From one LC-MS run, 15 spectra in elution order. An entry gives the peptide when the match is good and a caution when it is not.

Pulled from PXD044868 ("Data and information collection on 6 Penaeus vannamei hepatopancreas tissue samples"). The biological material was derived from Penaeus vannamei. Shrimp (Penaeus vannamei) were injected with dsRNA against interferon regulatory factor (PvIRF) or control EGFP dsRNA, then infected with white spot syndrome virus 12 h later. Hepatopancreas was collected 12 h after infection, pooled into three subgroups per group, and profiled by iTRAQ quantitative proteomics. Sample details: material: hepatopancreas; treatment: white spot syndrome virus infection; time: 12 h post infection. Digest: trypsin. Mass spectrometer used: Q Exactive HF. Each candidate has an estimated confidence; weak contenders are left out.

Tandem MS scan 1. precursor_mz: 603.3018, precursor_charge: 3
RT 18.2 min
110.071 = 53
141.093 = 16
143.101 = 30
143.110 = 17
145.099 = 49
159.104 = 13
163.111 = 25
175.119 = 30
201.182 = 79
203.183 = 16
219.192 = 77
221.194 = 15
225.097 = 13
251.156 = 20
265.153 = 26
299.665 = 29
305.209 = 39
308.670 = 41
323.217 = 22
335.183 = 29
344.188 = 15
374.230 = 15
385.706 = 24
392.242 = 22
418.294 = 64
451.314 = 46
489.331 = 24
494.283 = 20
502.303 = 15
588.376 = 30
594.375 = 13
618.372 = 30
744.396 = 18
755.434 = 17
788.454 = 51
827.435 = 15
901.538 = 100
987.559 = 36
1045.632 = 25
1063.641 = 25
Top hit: [+304.2054]-SHSATEM[+15.9949]NNLVER
Conf.: 99%
Other candidates: none
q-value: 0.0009 | Neutral mass: 1806.884 Da
Assigned peaks: H immonium 110.071, y1+ 175.119, b2++ 265.153, b3-H2O++ 299.665, tag ion 305.209, b3++ 308.670, b4-H2O++ 335.183, b4++ 344.188, b5-H2O++ 385.706, b1+ 392.242, y6+ 744.396, y7-CH4SO+ 827.435

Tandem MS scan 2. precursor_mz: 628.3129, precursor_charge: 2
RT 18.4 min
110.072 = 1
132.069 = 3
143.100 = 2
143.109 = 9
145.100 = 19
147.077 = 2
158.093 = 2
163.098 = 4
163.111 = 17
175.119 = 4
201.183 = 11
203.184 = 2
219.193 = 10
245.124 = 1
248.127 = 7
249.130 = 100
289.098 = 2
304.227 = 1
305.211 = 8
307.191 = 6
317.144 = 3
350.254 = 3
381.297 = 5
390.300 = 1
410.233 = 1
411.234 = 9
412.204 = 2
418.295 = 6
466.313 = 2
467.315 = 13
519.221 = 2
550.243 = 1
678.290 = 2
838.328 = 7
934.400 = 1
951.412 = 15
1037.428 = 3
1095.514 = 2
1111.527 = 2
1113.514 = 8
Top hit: [+304.2054]-LC[+57.0215]QC[+57.0215]QSR
Conf.: 90%
Other candidates: none
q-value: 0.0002 | Neutral mass: 1254.611 Da
Assigned peaks: y1-NH3+ 158.093, y1+ 175.119, y2-NH3+ 245.124, tag ion 305.211, a1+ 390.300, b1+ 418.295, y4+ 550.243, y5+ 678.290, y6+ 838.328

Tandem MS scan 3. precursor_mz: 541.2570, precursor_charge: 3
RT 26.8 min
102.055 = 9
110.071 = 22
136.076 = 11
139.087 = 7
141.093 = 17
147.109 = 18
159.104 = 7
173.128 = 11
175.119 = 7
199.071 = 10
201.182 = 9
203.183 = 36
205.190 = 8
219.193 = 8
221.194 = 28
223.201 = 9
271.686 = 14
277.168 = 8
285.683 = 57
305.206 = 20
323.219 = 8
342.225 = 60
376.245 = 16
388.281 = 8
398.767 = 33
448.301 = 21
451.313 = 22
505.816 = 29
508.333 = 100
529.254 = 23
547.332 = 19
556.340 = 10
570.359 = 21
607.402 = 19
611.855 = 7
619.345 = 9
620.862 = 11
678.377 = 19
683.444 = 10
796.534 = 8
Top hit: [+304.2054]-AWGANC[+57.0215]EPC[+57.0215]PR
Conf.: 90%
Other candidates: none
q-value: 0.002 | Neutral mass: 1620.749 Da
Assigned peaks: E immonium 102.055, y1+ 175.119, b1+ 376.245, y4+ 529.254, b3+ 619.345

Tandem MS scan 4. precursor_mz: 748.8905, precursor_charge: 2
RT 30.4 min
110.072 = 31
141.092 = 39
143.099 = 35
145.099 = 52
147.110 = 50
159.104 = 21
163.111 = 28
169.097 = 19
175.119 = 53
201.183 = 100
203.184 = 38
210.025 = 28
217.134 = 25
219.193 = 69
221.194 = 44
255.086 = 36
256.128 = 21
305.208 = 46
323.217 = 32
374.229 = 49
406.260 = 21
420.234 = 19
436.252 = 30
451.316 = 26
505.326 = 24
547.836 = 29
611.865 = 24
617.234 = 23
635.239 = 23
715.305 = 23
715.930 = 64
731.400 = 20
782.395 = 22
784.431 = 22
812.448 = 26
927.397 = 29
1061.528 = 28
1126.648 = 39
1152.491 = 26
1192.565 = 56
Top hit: [+304.2054]-MTLEVSNNER
Conf.: 60%
Other candidates: other (40%)
Neutral mass: 1495.766 Da
Assigned peaks: y1+ 175.119, b1+ 436.252, y9+ 1061.528

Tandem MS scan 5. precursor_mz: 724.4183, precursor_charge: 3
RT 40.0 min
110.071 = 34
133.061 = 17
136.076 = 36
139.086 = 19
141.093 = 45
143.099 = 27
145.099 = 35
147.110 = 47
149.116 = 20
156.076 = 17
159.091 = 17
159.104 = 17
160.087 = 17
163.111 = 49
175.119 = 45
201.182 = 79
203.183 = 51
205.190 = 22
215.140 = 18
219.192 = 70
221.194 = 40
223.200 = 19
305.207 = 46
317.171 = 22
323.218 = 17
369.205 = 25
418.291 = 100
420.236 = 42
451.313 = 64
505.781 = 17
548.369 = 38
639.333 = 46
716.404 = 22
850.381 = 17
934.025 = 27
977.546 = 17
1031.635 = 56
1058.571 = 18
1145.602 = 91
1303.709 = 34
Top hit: [+304.2054]-DWEDLVK[+304.2054]EPK[+304.2054]
Conf.: 90%
Other candidates: none
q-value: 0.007 | Neutral mass: 2170.233 Da
Assigned peaks: W immonium 159.091, b1+ 420.236, y1+ 451.313, y2+ 548.369, b4+ 850.381

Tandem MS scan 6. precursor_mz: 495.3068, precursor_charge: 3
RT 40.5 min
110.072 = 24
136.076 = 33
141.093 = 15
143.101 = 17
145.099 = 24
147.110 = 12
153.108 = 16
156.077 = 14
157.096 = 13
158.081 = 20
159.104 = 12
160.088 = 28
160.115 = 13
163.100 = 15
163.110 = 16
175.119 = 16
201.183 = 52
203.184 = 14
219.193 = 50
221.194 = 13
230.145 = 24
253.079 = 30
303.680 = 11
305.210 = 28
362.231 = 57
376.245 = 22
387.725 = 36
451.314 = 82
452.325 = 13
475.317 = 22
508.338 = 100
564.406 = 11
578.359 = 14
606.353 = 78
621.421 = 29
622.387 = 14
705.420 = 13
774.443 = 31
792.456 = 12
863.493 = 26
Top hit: [+304.2054]-GPFVSALGK[+304.2054]
Conf.: 99%
Other candidates: none
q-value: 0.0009 | Neutral mass: 1482.899 Da
Assigned peaks: tag ion 305.210, b1+ 362.231, y1+ 451.314, y2+ 508.338, a3+ 578.359, b3+ 606.353, y3+ 621.421, b4+ 705.420, b5-H2O+ 774.443, b5+ 792.456, b6+ 863.493

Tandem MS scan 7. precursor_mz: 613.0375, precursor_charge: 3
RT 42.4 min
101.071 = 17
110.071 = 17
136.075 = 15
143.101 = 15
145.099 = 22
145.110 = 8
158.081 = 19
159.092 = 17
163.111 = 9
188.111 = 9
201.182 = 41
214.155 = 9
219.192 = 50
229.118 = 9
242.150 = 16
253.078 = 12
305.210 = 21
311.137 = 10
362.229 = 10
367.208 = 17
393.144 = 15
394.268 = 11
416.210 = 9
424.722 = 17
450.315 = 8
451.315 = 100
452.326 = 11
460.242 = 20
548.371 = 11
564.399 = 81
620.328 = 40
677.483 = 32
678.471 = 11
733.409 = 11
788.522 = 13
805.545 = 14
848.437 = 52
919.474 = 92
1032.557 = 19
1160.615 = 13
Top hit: [+304.2054]-GSGNLDAIQIIK[+304.2054]
Conf.: 99%
Other candidates: none
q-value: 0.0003 | Neutral mass: 1836.091 Da
Assigned peaks: Q immonium 101.071, IQ-CO internal 214.155, LD internal 229.118, IQ internal 242.150, tag ion 305.210, b1+ 362.229, y1+ 451.315, y2+ 564.399, b4+ 620.328, y3+ 677.483, b5+ 733.409, y4+ 805.545, b6+ 848.437, b7+ 919.474, b8+ 1032.557, b9+ 1160.615

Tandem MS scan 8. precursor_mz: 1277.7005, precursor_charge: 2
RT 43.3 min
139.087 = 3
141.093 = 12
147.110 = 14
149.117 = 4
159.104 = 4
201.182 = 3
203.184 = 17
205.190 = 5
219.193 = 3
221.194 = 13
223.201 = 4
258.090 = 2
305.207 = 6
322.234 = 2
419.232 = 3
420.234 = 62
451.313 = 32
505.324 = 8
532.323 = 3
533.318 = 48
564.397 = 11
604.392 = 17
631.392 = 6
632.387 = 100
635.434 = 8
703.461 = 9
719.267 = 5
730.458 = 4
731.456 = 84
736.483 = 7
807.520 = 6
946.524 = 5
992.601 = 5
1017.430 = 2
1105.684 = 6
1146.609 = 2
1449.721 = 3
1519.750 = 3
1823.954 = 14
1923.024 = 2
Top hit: [+304.2054]-DLVVPC[+57.0215]SATSDLGQATAIK[+304.2054]
Conf.: 99%
Other candidates: none
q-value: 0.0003 | Neutral mass: 2553.386 Da
Assigned peaks: PC[+57.0215] internal 258.090, b1+ 420.234, y1+ 451.313, a2+ 505.324, b2+ 533.318, y2+ 564.397, a3+ 604.392, b3+ 632.387, y3+ 635.434, a4+ 703.461, b4+ 731.456, y4+ 736.483, y5+ 807.520, y7+ 992.601, y8+ 1105.684, b8+ 1146.609, b11+ 1449.721, y15+ 1823.954, y16+ 1923.024

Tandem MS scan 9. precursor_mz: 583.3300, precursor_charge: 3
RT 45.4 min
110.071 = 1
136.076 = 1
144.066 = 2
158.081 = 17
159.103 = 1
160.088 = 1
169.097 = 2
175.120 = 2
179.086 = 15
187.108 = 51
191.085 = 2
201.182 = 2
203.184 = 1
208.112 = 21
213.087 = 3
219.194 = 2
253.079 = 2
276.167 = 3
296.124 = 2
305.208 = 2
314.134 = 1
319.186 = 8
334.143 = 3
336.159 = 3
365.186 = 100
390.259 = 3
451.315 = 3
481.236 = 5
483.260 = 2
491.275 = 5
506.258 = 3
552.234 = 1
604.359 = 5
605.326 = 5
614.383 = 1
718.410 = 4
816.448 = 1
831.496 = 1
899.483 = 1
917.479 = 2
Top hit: [+304.2054]-GELPDTLLVTETR
Conf.: 90%
Other candidates: none
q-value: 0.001 | Neutral mass: 1746.968 Da
Assigned peaks: y1+ 175.120, y2+ 276.167, b2+ 491.275, y4+ 506.258, b3+ 604.359, y5+ 605.326, y6+ 718.410, b5+ 816.448, y7+ 831.496, b6-H2O+ 899.483, b6+ 917.479

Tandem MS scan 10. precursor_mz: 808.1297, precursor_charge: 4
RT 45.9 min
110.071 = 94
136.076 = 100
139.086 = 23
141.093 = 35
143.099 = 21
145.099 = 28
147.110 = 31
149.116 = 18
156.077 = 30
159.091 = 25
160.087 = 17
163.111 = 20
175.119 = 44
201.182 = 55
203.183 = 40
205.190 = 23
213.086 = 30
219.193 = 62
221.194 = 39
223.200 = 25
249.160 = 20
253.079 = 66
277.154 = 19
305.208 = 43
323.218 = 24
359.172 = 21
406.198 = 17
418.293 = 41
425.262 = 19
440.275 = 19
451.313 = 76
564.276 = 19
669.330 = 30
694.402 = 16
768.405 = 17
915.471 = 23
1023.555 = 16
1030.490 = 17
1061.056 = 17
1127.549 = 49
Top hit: [+304.2054]-HNNDFTYDQTNYDGLPDFVEDLHR
Conf.: 90%
Other candidates: none
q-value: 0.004 | Neutral mass: 3228.490 Da
Assigned peaks: H immonium 110.071, Y immonium 136.076, y1+ 175.119, y3+ 425.262, y9++ 564.276, y5+ 669.330, y6+ 768.405, y7+ 915.471, y8+ 1030.490, y9+ 1127.549

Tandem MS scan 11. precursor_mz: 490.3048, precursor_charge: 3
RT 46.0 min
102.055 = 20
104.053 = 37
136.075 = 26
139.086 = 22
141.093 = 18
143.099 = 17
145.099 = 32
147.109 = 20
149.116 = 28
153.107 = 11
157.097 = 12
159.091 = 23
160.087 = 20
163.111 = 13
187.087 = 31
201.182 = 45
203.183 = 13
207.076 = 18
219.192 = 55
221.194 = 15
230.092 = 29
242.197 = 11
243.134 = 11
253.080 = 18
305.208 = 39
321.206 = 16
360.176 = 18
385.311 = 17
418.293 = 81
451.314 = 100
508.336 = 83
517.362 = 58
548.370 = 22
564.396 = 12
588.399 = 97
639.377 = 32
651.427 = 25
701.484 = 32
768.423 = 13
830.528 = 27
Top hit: [+304.2054]-LVALEMGK[+304.2054]
Conf.: 99%
Other candidates: none
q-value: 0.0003 | Neutral mass: 1467.893 Da
Assigned peaks: E immonium 102.055, M immonium 104.053, LE internal 243.134, b1+ 418.293, y1+ 451.314, y2+ 508.336, b2+ 517.362, b3+ 588.399, y3+ 639.377, b4+ 701.484, y4+ 768.423, b5+ 830.528

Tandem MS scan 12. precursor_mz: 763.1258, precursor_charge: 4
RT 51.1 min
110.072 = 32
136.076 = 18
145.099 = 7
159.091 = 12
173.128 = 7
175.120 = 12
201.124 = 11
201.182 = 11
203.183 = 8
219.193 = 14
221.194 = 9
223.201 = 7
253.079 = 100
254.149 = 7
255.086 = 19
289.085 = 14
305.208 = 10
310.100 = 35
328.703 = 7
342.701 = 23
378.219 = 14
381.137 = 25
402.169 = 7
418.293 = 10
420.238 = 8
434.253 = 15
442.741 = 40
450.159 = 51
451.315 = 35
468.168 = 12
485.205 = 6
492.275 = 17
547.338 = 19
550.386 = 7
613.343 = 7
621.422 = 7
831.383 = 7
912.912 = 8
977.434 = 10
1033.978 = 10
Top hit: [+304.2054]-ELHAEVIEYFNYEGFEDESLRR
Conf.: 90%
Other candidates: none
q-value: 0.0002 | Neutral mass: 3048.474 Da
Assigned peaks: H immonium 110.072, Y immonium 136.076, y1+ 175.120, b3++ 342.701, b4++ 378.219, b1+ 434.253, b5++ 442.741, b6++ 492.275, b2+ 547.338, b8++ 613.343, y13++ 831.383, y14++ 912.912, y15++ 977.434, y16++ 1033.978

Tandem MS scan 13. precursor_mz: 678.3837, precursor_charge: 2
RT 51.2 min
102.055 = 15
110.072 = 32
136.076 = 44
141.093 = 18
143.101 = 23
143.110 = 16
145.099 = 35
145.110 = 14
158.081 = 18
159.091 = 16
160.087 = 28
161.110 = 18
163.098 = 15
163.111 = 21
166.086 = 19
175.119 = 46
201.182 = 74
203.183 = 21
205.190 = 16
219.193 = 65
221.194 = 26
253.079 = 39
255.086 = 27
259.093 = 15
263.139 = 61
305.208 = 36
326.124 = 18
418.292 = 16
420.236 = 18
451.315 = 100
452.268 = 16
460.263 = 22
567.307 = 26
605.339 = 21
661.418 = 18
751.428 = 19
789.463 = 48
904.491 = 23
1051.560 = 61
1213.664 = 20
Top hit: [+304.2054]-FDLAPVFSR
Conf.: 98%
Other candidates: none
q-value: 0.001 | Neutral mass: 1354.753 Da
Assigned peaks: y1+ 175.119, b2+ 567.307, y5+ 605.339, b4+ 751.428, y7+ 789.463, y8+ 904.491

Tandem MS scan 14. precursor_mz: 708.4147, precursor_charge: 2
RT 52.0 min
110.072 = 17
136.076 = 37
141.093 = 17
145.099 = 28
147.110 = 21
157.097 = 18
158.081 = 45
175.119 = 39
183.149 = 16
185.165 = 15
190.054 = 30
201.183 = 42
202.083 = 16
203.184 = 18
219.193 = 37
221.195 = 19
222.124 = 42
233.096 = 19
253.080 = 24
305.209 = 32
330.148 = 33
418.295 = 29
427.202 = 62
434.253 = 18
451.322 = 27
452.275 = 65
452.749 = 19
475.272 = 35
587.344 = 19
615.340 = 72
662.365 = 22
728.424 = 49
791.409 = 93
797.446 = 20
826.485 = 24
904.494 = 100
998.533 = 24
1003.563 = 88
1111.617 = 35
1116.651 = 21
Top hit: [+304.2054]-IGDVYLLYR
Conf.: 90%
Other candidates: none
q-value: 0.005 | Neutral mass: 1414.815 Da
Assigned peaks: Y immonium 136.076, y1+ 175.119, b1+ 418.295, y6+ 826.485, y8+ 998.533

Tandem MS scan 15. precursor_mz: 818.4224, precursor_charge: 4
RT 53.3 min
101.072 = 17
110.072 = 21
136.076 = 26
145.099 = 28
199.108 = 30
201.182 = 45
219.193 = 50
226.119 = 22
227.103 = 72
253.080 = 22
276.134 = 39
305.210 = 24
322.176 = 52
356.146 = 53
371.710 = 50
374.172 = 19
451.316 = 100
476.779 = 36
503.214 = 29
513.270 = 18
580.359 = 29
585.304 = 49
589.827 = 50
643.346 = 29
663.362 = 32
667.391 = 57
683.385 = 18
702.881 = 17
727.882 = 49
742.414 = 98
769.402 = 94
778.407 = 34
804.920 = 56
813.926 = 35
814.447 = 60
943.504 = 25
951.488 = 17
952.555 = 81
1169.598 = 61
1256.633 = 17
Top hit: [+304.2054]-SHNVPLPEFETAFQLSPEEFSEK[+304.2054]
Conf.: 99%
Other candidates: none
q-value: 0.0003 | Neutral mass: 3269.660 Da
Assigned peaks: Q immonium 101.072, H immonium 110.072, PE-CO internal 199.108, PE internal 227.103, FQ internal 276.134, tag ion 305.210, b3++ 322.176, PEE internal 356.146, b4++ 371.710, PEF internal 374.172, y1+ 451.316, b6++ 476.779, PEFE internal 503.214, y2+ 580.359, y7++ 585.304, b8++ 589.827, b3+ 643.346, b9++ 663.362, y3+ 667.391, b10++ 727.882, b4+ 742.414, b11-H2O++ 769.402, b11++ 778.407, b12-H2O++ 804.920, b12++ 813.926, y5+ 943.504, b14++ 951.488, b6+ 952.555, y7+ 1169.598, y8+ 1256.633